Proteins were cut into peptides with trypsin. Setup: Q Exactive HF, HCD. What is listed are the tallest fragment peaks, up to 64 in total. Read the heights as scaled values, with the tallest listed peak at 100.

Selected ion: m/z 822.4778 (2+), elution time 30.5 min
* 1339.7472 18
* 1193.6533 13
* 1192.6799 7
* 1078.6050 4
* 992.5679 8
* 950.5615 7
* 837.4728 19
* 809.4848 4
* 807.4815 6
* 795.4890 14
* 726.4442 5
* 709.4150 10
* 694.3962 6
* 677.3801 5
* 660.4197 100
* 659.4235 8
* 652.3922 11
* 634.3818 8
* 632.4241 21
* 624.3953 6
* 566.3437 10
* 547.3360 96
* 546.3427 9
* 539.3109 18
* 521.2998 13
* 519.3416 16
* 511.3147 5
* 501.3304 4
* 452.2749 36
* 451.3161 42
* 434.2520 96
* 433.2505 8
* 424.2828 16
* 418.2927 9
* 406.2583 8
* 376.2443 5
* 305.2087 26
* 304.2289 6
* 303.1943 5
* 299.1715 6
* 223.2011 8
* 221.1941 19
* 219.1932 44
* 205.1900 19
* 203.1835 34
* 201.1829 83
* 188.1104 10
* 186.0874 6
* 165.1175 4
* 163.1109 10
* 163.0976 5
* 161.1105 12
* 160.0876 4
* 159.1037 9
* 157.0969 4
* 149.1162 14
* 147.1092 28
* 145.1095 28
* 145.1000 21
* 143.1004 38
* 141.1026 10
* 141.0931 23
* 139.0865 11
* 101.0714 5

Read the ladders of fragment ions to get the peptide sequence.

The precursor m/z of 822.4778 at charge 2+ translates to a neutral mass of 1642.941 Da.

y series | from C-terminus | start H2O + H+ (19.018):
y1 451.3161: +432.2983 = K(+304.21)
y2 566.3437: +115.0276 = D
y3 694.3962: +128.0525 = Q
y4 807.4815: +113.0853 = L/I
y6 992.5679: +185.0864 = a mass that would fit A + N, or G + Q
y8 1192.6799: +200.1120 = a mass that would fit L/I + S, or T + V
Delta mass, final y ion to intact peptide (MH+): 451.27 = F with the terminal +304.21

With a proton (1.007) as the starting point, the b ladder from the N-terminus reads:
b1 452.2749: +451.2676 = F with the terminal +304.21
b2 539.3109: +87.0360 = S
b3 652.3922: +113.0813 = L/I
b4 709.4150: +57.0228 = G
b5 837.4728: +128.0578 = Q
b6 950.5615: +113.0887 = L/I
b7 1078.6050: +128.0435 = Q
Difference between MH+ less water and the last b ion: 547.33 = a mass that would fit D + K(+304.21)

The peptide that matches is (+304.21)-FSLGQLQDK(+304.21), with a calculated mass of 1642.950 Da. Telling L from I takes more than these masses.

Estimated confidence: 0.99
Assigned peaks:
- y1, 451.3161
- b1, 452.2749
- tag ion, 305.2087
- b5, 837.4728
- b2, 539.3109
- a1, 424.2828
- b2-H2O, 521.2998
- b8, 1193.6533
- b3, 652.3922
- b4, 709.4150
- y2, 566.3437
- b3-H2O, 634.3818
- y6, 992.5679
- y8, 1192.6799
- b6, 950.5615
- int. LGQ, 299.1715
- y4, 807.4815
- y3, 694.3962
- a3, 624.3953
- a2, 511.3147
- y3-NH3, 677.3801
- Q immonium, 101.0714
- b7, 1078.6050